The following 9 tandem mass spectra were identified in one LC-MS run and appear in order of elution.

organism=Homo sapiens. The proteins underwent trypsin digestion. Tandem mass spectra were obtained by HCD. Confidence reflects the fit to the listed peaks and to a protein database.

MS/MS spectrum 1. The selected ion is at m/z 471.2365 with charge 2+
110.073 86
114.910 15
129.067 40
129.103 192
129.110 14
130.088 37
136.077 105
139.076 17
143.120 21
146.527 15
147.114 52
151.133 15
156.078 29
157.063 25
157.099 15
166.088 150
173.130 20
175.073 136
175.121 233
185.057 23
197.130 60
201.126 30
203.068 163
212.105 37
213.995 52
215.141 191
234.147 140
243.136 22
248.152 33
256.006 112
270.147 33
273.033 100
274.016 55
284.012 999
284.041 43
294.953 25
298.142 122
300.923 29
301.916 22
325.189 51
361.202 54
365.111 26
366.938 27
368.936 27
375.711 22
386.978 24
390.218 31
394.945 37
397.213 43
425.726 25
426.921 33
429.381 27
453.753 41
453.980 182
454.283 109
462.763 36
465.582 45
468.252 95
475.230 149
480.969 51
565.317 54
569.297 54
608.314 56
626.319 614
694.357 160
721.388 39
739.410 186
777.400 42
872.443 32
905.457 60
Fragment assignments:
y1: 147.114
y2: 234.147
y3: 397.213
y4: 468.252
y5: 569.297
y6: 626.319
y7: 739.410
b2: 203.068
y1-H2O: 129.103
y1-NH3: 130.088
y6-H2O: 608.314
y7-H2O: 721.388
y7-H2O 2+: 361.202
b2-H2O: 185.057
b3-H2O: 298.142
a2: 175.073
imm(Y): 136.077
Candidate sequences:
- N(deam)SLGTAYSK (99%)
Mass error: +8.8 ppm
Bonds covered: 7 of 8

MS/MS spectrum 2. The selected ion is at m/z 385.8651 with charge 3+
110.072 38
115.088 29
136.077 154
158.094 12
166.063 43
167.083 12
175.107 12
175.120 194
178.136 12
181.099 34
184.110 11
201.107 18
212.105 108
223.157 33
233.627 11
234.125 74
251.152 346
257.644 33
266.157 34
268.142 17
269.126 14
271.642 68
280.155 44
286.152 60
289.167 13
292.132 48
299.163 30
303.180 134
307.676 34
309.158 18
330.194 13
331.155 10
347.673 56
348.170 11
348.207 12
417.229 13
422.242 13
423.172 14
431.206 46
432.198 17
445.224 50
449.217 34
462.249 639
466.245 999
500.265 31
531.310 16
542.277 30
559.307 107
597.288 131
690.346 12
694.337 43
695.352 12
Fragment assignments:
y1: 175.120
y2: 303.180
y3: 466.245
y3 2+: 233.627
y4: 597.288
y5: 694.337
y5 2+: 347.673
y8 3+: 348.170
b2: 251.152
b3: 348.207
b4: 462.249
b5: 559.307
b5 2+: 280.155
b6: 690.346
y1-NH3: 158.094
y2-NH3: 286.152
y3-NH3: 449.217
b3-H2O: 330.194
b4-NH3: 445.224
b5-NH3: 542.277
b5-NH3 2+: 271.642
a2: 223.157
a5: 531.310
internal-PN-CO: 184.110
internal-PN: 212.105
internal-YQ: 292.132
internal-PNP: 309.158
internal-MYQ: 423.172
imm(H): 110.072
imm(Y): 136.077
Candidate sequences:
- LHPNPMYQR (99%)
Mass error: +6.9 ppm
Bonds covered: 8 of 8

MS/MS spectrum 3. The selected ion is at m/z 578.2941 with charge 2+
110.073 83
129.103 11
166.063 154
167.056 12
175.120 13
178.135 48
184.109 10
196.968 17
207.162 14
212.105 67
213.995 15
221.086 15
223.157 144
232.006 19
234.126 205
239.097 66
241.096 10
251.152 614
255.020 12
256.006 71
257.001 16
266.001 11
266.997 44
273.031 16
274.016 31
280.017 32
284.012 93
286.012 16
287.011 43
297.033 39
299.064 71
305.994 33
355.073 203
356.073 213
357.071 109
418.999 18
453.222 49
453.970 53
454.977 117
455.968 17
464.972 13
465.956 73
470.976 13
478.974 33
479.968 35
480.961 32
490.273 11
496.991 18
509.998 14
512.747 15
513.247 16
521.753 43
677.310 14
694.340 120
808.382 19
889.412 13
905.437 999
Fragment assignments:
y1: 175.120
y5: 694.340
y6: 808.382
y7: 905.437
y7 2+: 453.222
y8 2+: 521.753
b2: 251.152
y5-NH3: 677.310
a2: 223.157
internal-PN-CO: 184.109
internal-PN: 212.105
imm(H): 110.073
Candidate sequences:
- LHPNPMYQR (99%)
Mass error: +7.0 ppm
Bonds covered: 5 of 8

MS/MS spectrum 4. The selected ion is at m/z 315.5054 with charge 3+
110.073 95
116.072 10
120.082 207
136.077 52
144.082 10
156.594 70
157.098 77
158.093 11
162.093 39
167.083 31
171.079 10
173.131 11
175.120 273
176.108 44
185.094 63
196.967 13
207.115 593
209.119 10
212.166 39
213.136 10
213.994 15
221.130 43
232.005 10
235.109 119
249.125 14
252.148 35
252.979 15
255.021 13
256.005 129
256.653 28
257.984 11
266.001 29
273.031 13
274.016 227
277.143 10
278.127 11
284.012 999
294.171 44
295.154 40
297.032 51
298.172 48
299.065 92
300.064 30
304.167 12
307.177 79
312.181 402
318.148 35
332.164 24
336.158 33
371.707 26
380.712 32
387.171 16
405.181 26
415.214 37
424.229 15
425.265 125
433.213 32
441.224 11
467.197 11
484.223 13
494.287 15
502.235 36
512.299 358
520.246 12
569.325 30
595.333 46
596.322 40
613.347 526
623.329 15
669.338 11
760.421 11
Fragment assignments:
y1: 175.120
y2: 312.181
y2 2+: 156.594
y3: 425.265
y3 2+: 213.136
y4: 512.299
y4 2+: 256.653
y5: 613.347
y5 2+: 307.177
y6: 760.421
y6 2+: 380.712
y7 2+: 424.229
b2: 185.094
b3: 332.164
b4: 433.213
b5: 520.246
y1-NH3: 158.093
y2-H2O: 294.171
y2-NH3: 295.154
y4-H2O: 494.287
y5-H2O: 595.333
y5-NH3: 596.322
y5-H2O 2+: 298.172
y6-H2O 2+: 371.707
b2-H2O: 167.083
b5-H2O: 502.235
a2: 157.098
a3: 304.167
internal-SF-CO: 207.115
internal-FT-CO: 221.130
internal-SF: 235.109
internal-FT: 249.125
internal-SFT-H2O: 318.148
internal-SFT: 336.158
imm(H): 110.073
imm(F): 120.082
Candidate sequences:
- PSFTSIHR (99%)
Mass error: +7.2 ppm
Bonds covered: 7 of 7

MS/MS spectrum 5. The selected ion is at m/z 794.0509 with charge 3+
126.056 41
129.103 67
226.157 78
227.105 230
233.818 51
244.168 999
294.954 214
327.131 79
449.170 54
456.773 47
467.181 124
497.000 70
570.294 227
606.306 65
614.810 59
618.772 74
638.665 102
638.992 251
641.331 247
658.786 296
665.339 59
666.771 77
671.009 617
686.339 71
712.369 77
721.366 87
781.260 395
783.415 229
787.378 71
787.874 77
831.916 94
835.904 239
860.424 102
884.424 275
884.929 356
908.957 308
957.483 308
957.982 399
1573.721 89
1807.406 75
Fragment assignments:
y2: 244.168
y6: 570.294
y7: 641.331
y8: 712.369
y17 2+: 831.916
y18 2+: 860.424
y19 2+: 908.957
y20 2+: 957.483
y21 3+: 671.009
b4: 467.181
y1-H2O: 129.103
y2-H2O: 226.157
b4-H2O: 449.170
internal-GPGD: 327.131
y20 2+ M+1: 957.982
Candidate sequences:
- (pyro)-QEEPPPGPQRPDQSAAAAGPGDPK (90%)
Mass error: +9.1 ppm
Bonds covered: 9 of 23

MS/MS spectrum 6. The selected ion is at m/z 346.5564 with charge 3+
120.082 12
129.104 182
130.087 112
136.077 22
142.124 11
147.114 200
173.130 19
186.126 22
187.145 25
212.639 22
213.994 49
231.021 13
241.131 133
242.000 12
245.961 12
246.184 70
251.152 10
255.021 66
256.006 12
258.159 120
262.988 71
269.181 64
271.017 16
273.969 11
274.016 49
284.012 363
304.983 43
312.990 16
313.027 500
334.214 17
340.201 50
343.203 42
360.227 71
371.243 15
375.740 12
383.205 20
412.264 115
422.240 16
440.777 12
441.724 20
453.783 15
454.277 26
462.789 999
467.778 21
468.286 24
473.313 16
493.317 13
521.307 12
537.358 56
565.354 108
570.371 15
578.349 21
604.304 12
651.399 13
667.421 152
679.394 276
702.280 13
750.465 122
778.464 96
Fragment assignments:
y1: 147.114
y2: 246.184
y3: 360.227
y4: 473.313
y5: 570.371
y6: 667.421
y6 2+: 334.214
y7 2+: 412.264
y8 2+: 462.789
b3: 371.243
b3 2+: 186.126
b5: 565.354
y1-H2O: 129.104
y1-NH3: 130.087
y3-NH3: 343.203
y8-H2O 2+: 453.783
y8-NH3 2+: 454.277
a2: 187.145
a5: 537.358
internal-TR: 258.159
Candidate sequences:
- ITRPPINVK (99%)
Mass error: +7.7 ppm
Bonds covered: 8 of 8

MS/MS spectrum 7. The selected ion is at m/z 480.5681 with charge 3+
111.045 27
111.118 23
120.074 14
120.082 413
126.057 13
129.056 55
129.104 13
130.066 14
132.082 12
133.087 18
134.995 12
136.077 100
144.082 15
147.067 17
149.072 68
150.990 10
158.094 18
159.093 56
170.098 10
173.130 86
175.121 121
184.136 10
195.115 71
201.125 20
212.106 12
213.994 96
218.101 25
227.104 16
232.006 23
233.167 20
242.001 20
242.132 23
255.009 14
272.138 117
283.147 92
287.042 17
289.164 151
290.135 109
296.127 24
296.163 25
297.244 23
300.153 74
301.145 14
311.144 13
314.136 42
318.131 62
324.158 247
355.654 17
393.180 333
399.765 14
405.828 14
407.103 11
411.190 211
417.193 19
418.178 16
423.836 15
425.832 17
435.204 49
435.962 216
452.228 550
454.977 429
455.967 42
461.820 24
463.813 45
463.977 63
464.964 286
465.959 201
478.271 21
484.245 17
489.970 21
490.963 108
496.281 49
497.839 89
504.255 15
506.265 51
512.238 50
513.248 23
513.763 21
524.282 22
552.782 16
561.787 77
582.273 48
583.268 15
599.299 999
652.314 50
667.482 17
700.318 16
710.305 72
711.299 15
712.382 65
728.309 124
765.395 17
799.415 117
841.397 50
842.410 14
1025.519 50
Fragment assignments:
y1: 175.121
y2: 289.164
y3: 452.228
y4: 599.299
y4 2+: 300.153
y5: 712.382
y6: 799.415
y8: 1025.519
y9 2+: 561.787
b2: 318.131
b4: 512.238
b6: 728.309
b7: 841.397
y1-NH3: 158.094
y2-NH3: 272.138
y3-NH3: 435.204
y4-NH3: 582.273
y8-H2O 2+: 504.255
y9-H2O 2+: 552.782
b6-H2O: 710.305
a2: 290.135
a4: 484.245
a6: 700.318
internal-SI-CO: 173.130
internal-PP: 195.115
internal-SI: 201.125
internal-PE: 227.104
internal-FY-CO: 283.147
internal-PES-H2O: 296.127
internal-FY: 311.144
internal-PES: 314.136
internal-PPE: 324.158
internal-PPES: 411.190
imm(F): 120.082
imm(Y): 136.077
imm(W): 159.093
Candidate sequences:
- WMPPESIFYNR (99%)
Mass error: +8.4 ppm
Bonds covered: 9 of 10

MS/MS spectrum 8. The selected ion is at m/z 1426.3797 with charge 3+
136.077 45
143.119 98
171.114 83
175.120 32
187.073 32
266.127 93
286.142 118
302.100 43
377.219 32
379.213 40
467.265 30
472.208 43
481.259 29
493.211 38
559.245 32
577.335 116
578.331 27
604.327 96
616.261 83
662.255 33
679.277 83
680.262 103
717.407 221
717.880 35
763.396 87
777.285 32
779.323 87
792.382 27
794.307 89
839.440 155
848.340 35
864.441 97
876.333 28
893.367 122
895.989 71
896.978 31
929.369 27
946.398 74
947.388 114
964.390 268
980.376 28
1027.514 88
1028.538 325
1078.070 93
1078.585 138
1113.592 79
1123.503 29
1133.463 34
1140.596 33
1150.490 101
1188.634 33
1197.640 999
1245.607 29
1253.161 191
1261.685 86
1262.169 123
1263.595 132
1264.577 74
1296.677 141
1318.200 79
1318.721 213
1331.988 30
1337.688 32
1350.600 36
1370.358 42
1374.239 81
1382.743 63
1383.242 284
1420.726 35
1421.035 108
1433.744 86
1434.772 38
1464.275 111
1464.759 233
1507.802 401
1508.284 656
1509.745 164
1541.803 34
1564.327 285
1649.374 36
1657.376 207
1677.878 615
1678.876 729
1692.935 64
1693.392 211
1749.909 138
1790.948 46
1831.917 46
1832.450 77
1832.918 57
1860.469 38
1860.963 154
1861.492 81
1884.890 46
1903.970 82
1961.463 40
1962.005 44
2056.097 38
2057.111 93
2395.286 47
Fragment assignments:
y1: 175.120
y3: 377.219
y5: 577.335
y7: 763.396
y8: 864.441
y9: 1027.514
y10: 1140.596
y12: 1296.677
y13: 1433.744
y15: 1677.878
y15 2+: 839.440
y16: 1790.948
y16 2+: 895.989
y19: 2056.097
y19 2+: 1028.538
y20 2+: 1078.070
y21 2+: 1113.592
y23 2+: 1197.640
y24 2+: 1261.685
y25 2+: 1318.200
y26 2+: 1382.743
y27 2+: 1464.275
y28 2+: 1507.802
y29 2+: 1564.327
y30 2+: 1657.376
y32 2+: 1749.909
b2: 171.114
b3: 286.142
b5: 472.208
b6: 559.245
b7: 616.261
b8: 779.323
b9: 893.367
b10: 964.390
b11: 1150.490
b12: 1263.595
b13: 1350.600
y23-H2O 2+: 1188.634
y24-NH3 2+: 1253.161
y26-NH3 2+: 1374.239
b9-NH3: 876.333
b10-H2O: 946.398
b10-NH3: 947.388
b11-NH3: 1133.463
a2: 143.119
parent-NH3 3+: 1420.726
internal-DA: 187.073
internal-GAH: 266.127
internal-DAD: 302.100
internal-GAHI: 379.213
internal-PAAVGA: 467.265
internal-PFHV: 481.259
imm(Y): 136.077
y15 M+1: 1678.876
y19 M+1: 2057.111
Candidate sequences:
- AVDADSGYNAWLSYELQPAAVGAHIPFHVGLYTGEISTTR (99%)
Mass error: +7.2 ppm
Bonds covered: 29 of 39

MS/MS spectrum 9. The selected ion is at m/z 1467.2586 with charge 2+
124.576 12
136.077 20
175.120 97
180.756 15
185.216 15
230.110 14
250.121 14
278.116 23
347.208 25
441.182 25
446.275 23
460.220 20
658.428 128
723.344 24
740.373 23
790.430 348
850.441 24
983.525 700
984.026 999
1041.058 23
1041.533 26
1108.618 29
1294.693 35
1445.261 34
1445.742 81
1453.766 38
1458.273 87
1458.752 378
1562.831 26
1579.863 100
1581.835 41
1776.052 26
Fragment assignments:
y1: 175.120
y3: 347.208
y4: 446.275
y6: 658.428
y10: 1108.618
y12: 1294.693
y14: 1579.863
y14 2+: 790.430
y18 2+: 983.525
y19 2+: 1041.058
b2: 278.116
b3: 441.182
b6: 740.373
y14-NH3: 1562.831
b6-NH3: 723.344
a2: 250.121
parent-H2O 2+: 1458.273
parent-NH3 2+: 1458.752
imm(Y): 136.077
y18 2+ M+1: 984.026
Candidate sequences:
- NYYSLVLDSALDRESVSAYELVVTAR (90%)
Mass error: +7.1 ppm
Bonds covered: 12 of 25